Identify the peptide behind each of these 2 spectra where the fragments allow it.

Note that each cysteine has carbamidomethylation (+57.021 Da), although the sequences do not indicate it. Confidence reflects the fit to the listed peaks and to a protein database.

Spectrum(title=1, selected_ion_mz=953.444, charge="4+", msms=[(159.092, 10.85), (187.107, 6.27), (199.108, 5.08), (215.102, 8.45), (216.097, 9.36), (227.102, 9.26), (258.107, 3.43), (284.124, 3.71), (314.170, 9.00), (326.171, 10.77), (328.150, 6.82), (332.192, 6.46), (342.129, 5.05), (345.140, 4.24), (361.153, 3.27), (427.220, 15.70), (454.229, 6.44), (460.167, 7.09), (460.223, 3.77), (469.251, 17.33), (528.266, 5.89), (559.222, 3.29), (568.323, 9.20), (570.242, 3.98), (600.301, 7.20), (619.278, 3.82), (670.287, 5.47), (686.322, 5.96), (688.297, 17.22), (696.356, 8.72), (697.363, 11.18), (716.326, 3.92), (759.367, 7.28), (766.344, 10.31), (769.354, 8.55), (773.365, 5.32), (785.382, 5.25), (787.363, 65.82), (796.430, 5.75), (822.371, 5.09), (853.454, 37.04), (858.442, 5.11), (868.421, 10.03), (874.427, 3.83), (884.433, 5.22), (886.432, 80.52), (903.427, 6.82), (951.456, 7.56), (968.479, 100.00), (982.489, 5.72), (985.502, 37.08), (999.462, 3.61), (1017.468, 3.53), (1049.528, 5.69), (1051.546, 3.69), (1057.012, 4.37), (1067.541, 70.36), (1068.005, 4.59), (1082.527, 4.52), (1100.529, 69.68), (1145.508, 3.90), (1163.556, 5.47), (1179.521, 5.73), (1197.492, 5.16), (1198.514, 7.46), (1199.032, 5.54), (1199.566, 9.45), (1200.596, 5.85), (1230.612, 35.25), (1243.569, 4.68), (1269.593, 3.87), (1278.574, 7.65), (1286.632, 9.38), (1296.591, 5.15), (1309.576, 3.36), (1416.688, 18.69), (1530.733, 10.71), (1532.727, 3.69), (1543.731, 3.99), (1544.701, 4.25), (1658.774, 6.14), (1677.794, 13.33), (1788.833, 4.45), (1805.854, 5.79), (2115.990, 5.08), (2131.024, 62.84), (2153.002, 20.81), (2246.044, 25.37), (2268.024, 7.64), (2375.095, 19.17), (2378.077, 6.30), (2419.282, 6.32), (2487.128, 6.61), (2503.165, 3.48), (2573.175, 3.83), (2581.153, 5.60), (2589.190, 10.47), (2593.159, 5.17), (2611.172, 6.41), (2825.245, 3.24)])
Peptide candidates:
1. TPEVTCVVVDVSQEDPEVQFNWYVDGVEVHNAK, carrying a sodium ion in place of a proton (+21.982 Da) at an undetermined site 90%
Organism: Homo sapiens
Measured neutral mass: 3809.747 Da
Peak identities:
ion	m/z
y9	968.48
b8	886.43
y10	1067.54
b10	1100.53
b7	787.36
b9	985.50
y8	853.45
y11	1230.61
y18	2153.00
y12	1416.69
y4	469.25
b6	688.30
b4	427.22
y14	1677.79
y6	697.36
Imm-W	159.09
int PEV	326.17
y13	1530.73
b8-H2O	868.42
b12	1286.63
int SQ	216.10
int PE	227.10
y5	568.32
int VVD	314.17
b7-H2O	769.35
int VD	215.10
y19	2268.02
y9-NH3	951.46
a7	759.37
int SQED	460.17
b3	328.15
y15++	903.43
y3	332.19
int VS	187.11
b5	528.27
y15	1805.85
y7	796.43
y10-H2O	1049.53
b22	2581.15
y20++	1199.03
b6-H2O	670.29
a8	858.44
b2	199.11
int EDP	342.13
y18-H2O++	1068.01
b10-H2O	1082.53
y15-NH3	1788.83
int SQE	345.14
b14	1543.73
int VTCV	460.22
int QE	258.11
int VTC	361.15

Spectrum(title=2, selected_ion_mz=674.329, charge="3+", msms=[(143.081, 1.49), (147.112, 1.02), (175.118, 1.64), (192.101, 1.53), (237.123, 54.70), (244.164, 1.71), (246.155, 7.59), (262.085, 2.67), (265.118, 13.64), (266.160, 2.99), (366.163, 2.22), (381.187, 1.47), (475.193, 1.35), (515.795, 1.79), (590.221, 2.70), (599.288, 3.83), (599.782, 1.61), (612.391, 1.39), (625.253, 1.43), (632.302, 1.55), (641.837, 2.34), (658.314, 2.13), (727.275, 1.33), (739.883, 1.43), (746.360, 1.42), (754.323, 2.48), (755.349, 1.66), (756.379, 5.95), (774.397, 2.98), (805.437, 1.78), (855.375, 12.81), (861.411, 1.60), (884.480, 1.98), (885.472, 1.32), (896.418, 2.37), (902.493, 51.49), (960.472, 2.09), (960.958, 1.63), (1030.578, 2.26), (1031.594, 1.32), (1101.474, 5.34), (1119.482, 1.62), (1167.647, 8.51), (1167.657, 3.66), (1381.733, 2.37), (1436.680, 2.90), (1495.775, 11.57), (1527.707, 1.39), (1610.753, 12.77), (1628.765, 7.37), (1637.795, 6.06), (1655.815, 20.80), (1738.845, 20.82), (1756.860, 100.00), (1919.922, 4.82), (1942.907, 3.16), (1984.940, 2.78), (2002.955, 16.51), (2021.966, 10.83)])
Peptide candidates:
1. TYTCNVDHKPSNTK[Methyl]VDK 70%
2. TYTCNVDHKPSNTKVD[Methyl]K 10%
The peaks do not settle the modification site.
Measured neutral mass: 2019.965 Da
Peak identities under the best match:
ion	m/z
y15	1756.86
a2	237.12
y8	902.49
y15-H2O	1738.85
y14	1655.82
b2	265.12
y13	1495.78
y10	1167.65
y14-H2O	1637.80
b9-H2O	1101.47
y16	1919.92
int HK	266.16
int TC	262.09
y12	1381.73
y11++	641.84
y9	1030.58
b3	366.16
y16++	960.47
y8-H2O	884.48
y9++	515.80
y7	805.44
int TK[Methyl]	244.16
b9	1119.48
int DHK	381.19
y13-NH3++	739.88
int TCNV	475.19
y8-NH3	885.47
y1	147.11

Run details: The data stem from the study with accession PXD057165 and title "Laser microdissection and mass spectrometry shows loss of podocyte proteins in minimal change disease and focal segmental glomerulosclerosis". The biological source of the sample is Homo sapiens. Observational proteomic study comparing podocyte proteins in laser-microdissected glomeruli from kidney biopsies of adults with minimal change disease and primary focal segmental glomerulosclerosis against membranous nephropathy (proteinuric control) and time-zero kidney transplant biopsies (nonproteinuric control). Each case was processed and analysed separately by label-free LC-MS/MS. Conditions of this sample: material: kidney glomeruli (laser-microdissected, FFPE biopsy); clinical group: membranous nephropathy. Digestion was done with trypsin. Spectra were acquired on Q Exactive.